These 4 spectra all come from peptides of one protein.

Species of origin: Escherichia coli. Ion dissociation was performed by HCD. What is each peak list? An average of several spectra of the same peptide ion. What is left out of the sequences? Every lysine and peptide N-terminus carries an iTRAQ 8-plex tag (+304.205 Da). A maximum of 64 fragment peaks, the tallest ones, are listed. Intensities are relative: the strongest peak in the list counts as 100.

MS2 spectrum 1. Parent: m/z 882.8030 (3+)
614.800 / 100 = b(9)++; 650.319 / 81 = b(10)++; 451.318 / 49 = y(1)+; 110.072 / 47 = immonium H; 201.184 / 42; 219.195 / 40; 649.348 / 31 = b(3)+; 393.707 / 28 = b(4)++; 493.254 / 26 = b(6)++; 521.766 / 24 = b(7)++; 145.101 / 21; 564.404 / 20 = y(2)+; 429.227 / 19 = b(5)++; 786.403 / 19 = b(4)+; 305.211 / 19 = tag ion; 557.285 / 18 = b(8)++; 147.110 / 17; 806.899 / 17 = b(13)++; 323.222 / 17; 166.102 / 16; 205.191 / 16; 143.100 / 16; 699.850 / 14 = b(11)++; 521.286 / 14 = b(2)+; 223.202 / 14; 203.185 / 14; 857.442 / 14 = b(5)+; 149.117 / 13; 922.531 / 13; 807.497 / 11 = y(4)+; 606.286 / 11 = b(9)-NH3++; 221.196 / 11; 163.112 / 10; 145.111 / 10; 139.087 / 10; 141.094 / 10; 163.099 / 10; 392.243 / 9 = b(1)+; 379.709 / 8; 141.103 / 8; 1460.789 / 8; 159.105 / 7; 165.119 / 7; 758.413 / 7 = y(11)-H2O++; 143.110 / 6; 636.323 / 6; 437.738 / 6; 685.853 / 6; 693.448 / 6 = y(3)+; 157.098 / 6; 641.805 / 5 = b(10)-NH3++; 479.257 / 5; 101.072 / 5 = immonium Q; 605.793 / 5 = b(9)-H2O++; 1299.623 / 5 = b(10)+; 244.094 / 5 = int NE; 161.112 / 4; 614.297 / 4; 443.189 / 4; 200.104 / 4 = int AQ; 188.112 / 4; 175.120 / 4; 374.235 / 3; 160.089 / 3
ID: SEQHAQGADAVVDLNNELK
Estimated confidence: 0.99
Other candidates: none

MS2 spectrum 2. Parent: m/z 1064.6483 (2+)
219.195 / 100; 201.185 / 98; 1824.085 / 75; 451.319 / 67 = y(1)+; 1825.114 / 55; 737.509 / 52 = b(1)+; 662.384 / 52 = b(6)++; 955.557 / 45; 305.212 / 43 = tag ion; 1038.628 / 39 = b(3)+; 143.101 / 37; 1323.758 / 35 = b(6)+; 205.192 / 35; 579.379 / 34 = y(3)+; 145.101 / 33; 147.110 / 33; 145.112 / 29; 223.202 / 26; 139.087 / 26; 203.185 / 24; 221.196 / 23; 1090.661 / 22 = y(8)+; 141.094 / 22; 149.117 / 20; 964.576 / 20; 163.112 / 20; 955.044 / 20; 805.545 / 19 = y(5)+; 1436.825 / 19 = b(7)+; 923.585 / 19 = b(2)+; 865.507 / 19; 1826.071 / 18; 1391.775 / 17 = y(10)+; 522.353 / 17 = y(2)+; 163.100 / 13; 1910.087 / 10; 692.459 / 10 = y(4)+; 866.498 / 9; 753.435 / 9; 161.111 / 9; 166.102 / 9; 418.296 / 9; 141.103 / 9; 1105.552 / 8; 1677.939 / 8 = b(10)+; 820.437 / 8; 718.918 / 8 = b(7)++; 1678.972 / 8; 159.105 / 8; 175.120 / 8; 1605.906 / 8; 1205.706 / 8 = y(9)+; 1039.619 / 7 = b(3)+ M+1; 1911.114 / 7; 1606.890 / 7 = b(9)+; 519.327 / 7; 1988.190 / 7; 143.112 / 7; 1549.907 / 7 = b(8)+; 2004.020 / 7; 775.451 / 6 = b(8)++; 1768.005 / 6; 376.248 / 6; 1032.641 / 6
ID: KWDLGDILGAK
Estimated confidence: 0.99
Other candidates: none

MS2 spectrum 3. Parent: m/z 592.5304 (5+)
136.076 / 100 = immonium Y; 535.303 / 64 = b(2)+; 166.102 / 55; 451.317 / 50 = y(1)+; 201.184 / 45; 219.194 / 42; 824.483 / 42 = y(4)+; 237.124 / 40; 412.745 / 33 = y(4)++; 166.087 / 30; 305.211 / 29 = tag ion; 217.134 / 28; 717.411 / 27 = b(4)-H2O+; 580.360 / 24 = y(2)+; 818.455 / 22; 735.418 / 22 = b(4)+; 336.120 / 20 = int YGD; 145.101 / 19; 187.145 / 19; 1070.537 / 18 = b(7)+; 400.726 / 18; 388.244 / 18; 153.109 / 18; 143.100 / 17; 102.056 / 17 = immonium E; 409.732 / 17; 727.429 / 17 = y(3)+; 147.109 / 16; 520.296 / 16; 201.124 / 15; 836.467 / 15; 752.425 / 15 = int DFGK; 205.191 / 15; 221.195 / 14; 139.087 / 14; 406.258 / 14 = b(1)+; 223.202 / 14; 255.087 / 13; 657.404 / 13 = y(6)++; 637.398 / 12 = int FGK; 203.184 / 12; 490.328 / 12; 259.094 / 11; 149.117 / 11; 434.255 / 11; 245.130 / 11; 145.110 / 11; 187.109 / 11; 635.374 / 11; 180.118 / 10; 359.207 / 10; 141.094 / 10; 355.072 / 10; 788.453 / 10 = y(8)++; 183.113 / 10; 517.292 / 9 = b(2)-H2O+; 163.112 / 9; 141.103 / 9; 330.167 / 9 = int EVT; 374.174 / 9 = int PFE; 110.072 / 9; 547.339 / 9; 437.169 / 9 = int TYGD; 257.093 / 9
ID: TEVTYGDVTLDFGKPFEK
Estimated confidence: 0.99
Other candidates: none

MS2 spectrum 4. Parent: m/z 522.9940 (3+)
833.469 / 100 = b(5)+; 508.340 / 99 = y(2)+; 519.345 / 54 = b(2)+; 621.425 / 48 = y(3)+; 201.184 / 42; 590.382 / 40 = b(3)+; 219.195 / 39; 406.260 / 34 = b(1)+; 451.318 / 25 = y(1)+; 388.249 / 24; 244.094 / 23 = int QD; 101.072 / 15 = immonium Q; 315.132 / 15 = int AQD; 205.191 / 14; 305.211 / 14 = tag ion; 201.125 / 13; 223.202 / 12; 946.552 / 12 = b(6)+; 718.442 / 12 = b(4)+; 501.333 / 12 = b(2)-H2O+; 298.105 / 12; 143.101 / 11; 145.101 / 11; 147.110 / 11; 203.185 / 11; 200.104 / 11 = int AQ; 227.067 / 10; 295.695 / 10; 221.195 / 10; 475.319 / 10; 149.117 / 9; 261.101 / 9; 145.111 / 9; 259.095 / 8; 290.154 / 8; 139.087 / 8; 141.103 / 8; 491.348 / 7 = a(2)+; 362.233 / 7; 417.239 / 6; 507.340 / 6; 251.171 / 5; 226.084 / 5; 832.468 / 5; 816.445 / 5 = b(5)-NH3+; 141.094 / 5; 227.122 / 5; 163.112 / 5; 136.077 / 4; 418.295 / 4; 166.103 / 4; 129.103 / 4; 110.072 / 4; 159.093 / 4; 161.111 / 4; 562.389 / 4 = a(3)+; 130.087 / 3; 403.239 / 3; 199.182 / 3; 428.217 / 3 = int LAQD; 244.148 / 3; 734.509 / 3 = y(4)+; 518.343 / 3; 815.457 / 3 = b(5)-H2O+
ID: TLAQDILGK
Estimated confidence: 0.99
Other candidates: none

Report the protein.
Lysine--tRNA ligase (lysS, P0A8N3).

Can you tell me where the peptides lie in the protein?
SEQHAQGADAVVDLNNELK (2-20), KWDLGDILGAK (115-125), TLAQDILGK (300-308), TEVTYGDVTLDFGKPFEK (309-326).

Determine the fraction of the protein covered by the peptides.
The peptides include 57 of the 505 residues of the protein (11%).